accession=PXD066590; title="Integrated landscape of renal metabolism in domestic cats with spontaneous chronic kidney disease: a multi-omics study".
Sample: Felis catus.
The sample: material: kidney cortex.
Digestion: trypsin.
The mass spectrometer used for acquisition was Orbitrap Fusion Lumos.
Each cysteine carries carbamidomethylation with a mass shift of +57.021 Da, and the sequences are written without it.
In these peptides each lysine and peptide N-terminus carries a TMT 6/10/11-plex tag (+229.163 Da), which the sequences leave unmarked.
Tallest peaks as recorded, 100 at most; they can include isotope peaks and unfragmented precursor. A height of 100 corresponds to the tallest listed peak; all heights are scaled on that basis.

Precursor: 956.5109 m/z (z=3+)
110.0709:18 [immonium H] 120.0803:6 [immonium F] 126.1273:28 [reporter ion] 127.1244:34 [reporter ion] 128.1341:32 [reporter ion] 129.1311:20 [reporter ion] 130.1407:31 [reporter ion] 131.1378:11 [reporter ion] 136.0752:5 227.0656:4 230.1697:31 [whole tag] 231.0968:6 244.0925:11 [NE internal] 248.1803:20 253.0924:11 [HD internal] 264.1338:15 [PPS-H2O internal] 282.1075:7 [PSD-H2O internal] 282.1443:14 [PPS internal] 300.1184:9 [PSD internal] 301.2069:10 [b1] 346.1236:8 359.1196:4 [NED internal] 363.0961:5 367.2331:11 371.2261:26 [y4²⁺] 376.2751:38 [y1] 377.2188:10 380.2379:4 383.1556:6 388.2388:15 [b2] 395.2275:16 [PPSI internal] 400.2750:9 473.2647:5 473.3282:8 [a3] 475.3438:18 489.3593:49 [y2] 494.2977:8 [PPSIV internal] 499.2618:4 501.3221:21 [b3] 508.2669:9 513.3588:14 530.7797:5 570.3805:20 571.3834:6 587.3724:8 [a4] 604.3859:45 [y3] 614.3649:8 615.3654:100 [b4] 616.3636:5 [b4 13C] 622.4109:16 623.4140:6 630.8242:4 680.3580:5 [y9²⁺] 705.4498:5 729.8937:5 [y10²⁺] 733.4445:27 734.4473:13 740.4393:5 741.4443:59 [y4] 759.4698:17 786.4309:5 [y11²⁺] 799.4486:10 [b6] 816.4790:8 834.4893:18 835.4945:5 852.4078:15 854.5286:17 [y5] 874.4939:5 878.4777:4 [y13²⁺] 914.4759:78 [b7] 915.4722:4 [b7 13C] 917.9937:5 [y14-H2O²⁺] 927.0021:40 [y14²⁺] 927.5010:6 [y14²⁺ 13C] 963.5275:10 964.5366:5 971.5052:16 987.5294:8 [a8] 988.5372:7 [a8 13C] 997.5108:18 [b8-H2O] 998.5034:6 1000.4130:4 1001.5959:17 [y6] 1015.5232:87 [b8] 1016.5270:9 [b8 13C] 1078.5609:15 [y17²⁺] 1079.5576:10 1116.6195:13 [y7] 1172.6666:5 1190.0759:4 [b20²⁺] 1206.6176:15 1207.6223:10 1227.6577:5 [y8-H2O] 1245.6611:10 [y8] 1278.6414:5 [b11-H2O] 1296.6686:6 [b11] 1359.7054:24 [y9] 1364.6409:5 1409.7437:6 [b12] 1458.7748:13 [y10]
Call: ASLNPSDTPPSIVNEDFLHDLK
Certainty: 0.99
Calculated monoisotopic mass: 2866.5118 Da | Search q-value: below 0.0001 | Taxon: Felis catus | Neutral mass: 2866.511 Da | Stretches of unproven order: P10-S11